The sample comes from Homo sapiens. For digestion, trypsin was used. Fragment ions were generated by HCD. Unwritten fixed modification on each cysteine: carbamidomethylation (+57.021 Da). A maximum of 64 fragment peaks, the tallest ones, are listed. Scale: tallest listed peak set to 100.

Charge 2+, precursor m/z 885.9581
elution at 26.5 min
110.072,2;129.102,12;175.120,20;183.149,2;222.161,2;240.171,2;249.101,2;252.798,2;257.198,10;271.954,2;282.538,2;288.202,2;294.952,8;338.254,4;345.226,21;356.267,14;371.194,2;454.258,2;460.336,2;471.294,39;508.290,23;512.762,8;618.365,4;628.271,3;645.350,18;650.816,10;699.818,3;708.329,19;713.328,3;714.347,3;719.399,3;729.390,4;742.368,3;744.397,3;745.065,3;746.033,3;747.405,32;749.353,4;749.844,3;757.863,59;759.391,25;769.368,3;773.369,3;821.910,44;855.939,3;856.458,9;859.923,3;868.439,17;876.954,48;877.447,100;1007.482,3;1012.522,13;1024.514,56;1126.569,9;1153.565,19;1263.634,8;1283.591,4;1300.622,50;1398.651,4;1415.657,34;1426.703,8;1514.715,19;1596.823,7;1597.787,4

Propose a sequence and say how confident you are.
KKVDFEHQNHYGIR (high, 99%)

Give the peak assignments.
- Imm-H, 110.072
- y1+, 175.120
- b2-NH3+, 240.171
- b2+, 257.198
- y2+, 288.202
- b3-H2O+, 338.254
- y3+, 345.226
- b3+, 356.267
- b4+, 471.294
- y4+, 508.290
- y8++, 512.762
- b5+, 618.365
- y5+, 645.350
- y10++, 650.816
- y11-NH3++, 699.818
- y11++, 708.329
- b6-H2O+, 729.390
- b12++, 742.368
- b6+, 747.405
- y12-NH3++, 749.353
- y12++, 757.863
- y6+, 759.391
- y13++, 821.910
- parent-H2O++, 876.954
- parent-NH3++, 877.447
- y8-NH3+, 1007.482
- b8+, 1012.522
- y8+, 1024.514
- b9+, 1126.569
- y9+, 1153.565
- b10+, 1263.634
- y10-NH3+, 1283.591
- y10+, 1300.622
- y11+, 1415.657
- b11+, 1426.703
- y12+, 1514.715

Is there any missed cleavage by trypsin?
The chain stayed uncut after K1 and K2, which makes 2.

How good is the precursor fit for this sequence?
The calculated value is m/z 885.9554, and the resulting error is +3.1 ppm.

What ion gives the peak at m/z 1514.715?
Assignment for m/z 1514.715: y12+, i.e. the last 12 residues (VDFEHQNHYGIR), charge 1+.

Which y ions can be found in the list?
y1, y2, y3, y4, y5, y6, y8, y9, y10, y11, y12 and y13.